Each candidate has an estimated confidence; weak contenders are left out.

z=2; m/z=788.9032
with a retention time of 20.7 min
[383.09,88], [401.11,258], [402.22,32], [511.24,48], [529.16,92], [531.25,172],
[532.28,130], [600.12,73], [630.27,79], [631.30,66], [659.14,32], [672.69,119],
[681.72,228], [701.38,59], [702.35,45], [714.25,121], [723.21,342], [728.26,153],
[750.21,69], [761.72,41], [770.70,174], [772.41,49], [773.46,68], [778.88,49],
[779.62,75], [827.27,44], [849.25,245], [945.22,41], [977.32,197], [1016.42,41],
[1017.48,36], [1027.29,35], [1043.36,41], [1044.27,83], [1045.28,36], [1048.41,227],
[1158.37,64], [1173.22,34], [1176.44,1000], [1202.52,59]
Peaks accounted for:
m/z 383.09: y4-H2O
m/z 401.11: y4
m/z 402.22: y4 13C
m/z 511.24: y5-H2O
m/z 529.16: y5
m/z 600.12: y6
m/z 672.69: b14++ or y14-H2O++
m/z 681.72: y14++
m/z 714.25: b15-H2O++
m/z 723.21: b15++ or y15-H2O++
m/z 728.26: y8
m/z 750.21: b7
m/z 827.27: y9
m/z 849.25: b8
m/z 977.32: b10
m/z 1048.41: b11
m/z 1158.37: b12-H2O
m/z 1176.44: b12
Peptide: LTPDHDAVGAAQPATI (prob. 99%)
Modifications: none
Error: +1.6 ppm
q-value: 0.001
From protein: Phenylalanine--tRNA ligase beta subunit (pheT, Q9HMK3)
Location: 409-424
Order taken from the database: L1-T2, P3-A7, G9-A10, P13-I16

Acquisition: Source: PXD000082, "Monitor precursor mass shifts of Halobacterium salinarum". Organisms in this study: Halobacterium salinarum and Homo sapiens. The digestion used trypsin. The measurements used LTQ Orbitrap as the mass spectrometer and CID for fragmentation. Fragment tolerance: 0.5 m/z.